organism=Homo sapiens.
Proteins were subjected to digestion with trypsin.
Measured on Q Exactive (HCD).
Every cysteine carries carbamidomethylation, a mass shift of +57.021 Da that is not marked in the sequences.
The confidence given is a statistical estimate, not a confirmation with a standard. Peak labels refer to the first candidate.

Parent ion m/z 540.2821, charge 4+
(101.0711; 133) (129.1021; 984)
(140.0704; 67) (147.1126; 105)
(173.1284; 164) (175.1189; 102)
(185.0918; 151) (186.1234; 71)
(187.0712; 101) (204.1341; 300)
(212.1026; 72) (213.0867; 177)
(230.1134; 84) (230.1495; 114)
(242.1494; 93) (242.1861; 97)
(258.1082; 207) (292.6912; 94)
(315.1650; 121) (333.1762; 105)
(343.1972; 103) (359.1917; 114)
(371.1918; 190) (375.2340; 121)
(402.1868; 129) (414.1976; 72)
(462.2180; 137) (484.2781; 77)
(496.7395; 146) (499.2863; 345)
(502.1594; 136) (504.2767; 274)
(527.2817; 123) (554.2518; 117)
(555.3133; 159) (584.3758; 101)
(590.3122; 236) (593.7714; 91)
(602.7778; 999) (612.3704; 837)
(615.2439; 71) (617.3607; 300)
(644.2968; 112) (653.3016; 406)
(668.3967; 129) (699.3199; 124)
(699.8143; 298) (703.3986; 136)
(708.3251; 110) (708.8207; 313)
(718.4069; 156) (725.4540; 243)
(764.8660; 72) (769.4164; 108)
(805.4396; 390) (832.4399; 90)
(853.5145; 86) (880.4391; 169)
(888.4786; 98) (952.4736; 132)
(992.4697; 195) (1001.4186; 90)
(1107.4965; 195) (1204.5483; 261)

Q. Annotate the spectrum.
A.
mz,ion
602.7778,y10++
129.1021,y1-H2O+
612.3704,b6+
653.3016,y11++
499.2863,b5+
708.8207,y12-NH3++
204.1341,y2+
1204.5483,y10+
725.4540,b7+
590.3122,y5+
258.1082,internal GEA
1107.4965,y9+
992.4697,y8+
371.1918,internal GEAL
213.0867,internal PD
185.0918,internal PD-CO
496.7395,y8++
462.2180,y4+
502.1594,internal PDCE
703.3986,y6+
101.0711,immonium Q
402.1868,y10+++
315.1650,y3-H2O+
554.2518,y9++
644.2968,y11-H2O++
708.3251,y12-H2O++
147.1126,y1+
333.1762,y3+
343.1972,y6-H2O++
584.3758,a6+
187.0712,internal GE
242.1861,b2+
242.1494,internal LQ
593.7714,y10-H2O++
832.4399,y7+
853.5145,b8+
230.1134,internal QT
212.1026,internal QT-H2O
764.8660,y13-H2O++
615.2439,internal PDCEI
186.1234,y2-H2O+

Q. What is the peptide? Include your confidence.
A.
#1 LKGEALLQTPDCEIKEEGK - firm
Probably co-isolated: TKEPVIM[+15.9949]STLETVR, 3+, precursor 540.63. Ions: y1+ 175.1189, b2+ 230.1495, b3+ 359.1917, y3+ 375.2340, y4+ 504.2767, b5+ 555.3133, y5+ 617.3607, b6+ 668.3967, y6+ 718.4069, y7+ 805.4396, y8+ 952.4736